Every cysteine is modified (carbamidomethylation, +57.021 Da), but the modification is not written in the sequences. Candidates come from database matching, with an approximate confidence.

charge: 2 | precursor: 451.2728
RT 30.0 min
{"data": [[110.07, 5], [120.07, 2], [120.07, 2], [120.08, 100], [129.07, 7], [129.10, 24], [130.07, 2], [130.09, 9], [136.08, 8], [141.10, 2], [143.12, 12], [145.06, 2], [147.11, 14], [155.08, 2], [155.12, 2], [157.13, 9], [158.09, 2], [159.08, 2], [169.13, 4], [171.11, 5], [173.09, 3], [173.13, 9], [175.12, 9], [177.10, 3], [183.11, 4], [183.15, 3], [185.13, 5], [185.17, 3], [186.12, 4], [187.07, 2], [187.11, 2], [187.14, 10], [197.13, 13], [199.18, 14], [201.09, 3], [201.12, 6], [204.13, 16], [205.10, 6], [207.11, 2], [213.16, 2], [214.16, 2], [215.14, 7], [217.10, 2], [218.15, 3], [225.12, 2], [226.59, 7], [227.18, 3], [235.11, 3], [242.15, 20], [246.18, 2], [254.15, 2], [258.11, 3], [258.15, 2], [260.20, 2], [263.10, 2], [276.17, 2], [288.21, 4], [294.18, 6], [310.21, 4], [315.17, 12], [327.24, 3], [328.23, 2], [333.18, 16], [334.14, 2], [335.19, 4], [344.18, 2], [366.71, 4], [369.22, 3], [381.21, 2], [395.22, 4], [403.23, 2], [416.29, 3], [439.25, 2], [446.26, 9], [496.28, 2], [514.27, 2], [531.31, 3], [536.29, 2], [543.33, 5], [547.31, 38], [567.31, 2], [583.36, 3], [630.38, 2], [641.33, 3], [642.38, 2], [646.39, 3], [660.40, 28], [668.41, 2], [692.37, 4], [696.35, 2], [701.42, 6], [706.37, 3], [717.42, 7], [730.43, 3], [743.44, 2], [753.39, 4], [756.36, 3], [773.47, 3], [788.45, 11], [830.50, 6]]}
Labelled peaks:
b2 129.07
y1-H2O 129.10
y1-NH3 130.09
y1 147.11
y2-H2O 186.12
y2-NH3 187.11
y2 204.13
a3 214.16
b3 242.15
int(LIT-H2O) 310.21
y3-H2O 315.17
int(LIT) 328.23
y3 333.18
int(TIQ[+0.9840]) 344.18
y4 446.26
y5 547.31
y6-H2O 642.38
y6 660.40
y7 773.47
y8 830.50
Match: AGLITIQ[+0.9840]GK (prob. 0.99)
PTMs: deamidation on Q7; Chemical formula: C40H72N10O13; Monoisotopic mass: 900.5280 Da; Error: +3.3 ppm; Explained intensity: 35%; Protein: Rhodanese-like domain-containing protein 9, chloroplastic (STR9, O48529); Location: 195-203; Measured neutral mass: 900.531 Da

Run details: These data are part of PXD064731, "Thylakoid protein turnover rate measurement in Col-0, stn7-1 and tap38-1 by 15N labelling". Sample origin: Arabidopsis thaliana. Sample details: strain: Col-0; genotype: wild type; treatment: 15N metabolic labelling. enzyme=trypsin. Recorded with HCD fragmentation (instrument: Orbitrap Exploris 240).